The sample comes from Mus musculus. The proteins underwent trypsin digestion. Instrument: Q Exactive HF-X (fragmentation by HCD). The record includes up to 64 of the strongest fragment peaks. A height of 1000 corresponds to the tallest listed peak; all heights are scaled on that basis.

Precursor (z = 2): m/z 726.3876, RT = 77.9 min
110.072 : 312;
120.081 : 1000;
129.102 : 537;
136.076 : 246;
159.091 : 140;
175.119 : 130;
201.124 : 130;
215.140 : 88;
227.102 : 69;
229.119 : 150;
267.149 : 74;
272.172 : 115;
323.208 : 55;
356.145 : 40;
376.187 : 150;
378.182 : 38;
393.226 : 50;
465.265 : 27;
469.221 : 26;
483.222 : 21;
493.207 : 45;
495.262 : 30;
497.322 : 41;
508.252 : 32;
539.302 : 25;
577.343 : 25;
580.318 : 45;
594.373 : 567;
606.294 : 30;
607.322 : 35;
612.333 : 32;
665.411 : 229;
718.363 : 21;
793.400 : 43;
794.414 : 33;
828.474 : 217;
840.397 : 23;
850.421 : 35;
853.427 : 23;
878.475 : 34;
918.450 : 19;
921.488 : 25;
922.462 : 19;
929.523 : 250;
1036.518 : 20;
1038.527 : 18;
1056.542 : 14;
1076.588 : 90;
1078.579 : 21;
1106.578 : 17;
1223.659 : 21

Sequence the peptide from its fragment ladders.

The precursor at m/z 726.3876 with charge 2+ has a neutral mass of 1450.761 Da.

In the y series, reading runs from the C-terminus and begins at water plus a proton (19.018):
y1 175.119: +156.101 = R
y2 272.172: +97.053 = P
y4 497.322: +225.150 = perhaps K + P (order unknown)
y5 594.373: +97.051 = P
y6 665.411: +71.038 = A
y7 828.474: +163.063 = Y
y8 929.523: +101.049 = T
y9 1076.588: +147.065 = F
y10 1223.659: +147.071 = F
Last y -> MH+ (whole peptide): 228.11 = perhaps D + L/I, or E + V, or M + P (order unknown)

The b series is read from the N-terminus and starts from a proton (1.007):
b2 229.119: +228.112 = perhaps D + L/I, or E + V, or M + P (order unknown)
b3 376.187: +147.068 = F

Combined: <gap 228.112>FFTYAP<gap 225.150>PR. These steps give only the mass of each gap.

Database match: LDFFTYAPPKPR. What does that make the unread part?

228.112 = LD (calculated 228.111)
225.150 = PK (calculated 225.148)
The whole peptide comes to 1450.761 Da, against 1450.761 measured.

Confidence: confident
Annotation: [(175.119, "y1+"), (272.172, "y2+"), (497.322, "y4+"), (594.373, "y5+"), (665.411, "y6+"), (828.474, "y7+"), (929.523, "y8+"), (465.265, "y8++"), (1076.588, "y9+"), (1223.659, "y10+"), (612.333, "y10++"), (229.119, "b2+"), (376.187, "b3+"), (577.343, "y5-NH3+"), (606.294, "b5-H2O+"), (840.397, "b7-H2O+"), (201.124, "a2+"), (323.208, "internal PPK"), (483.222, "internal FTYA"), (120.081, "imm. F"), (136.076, "imm. Y")]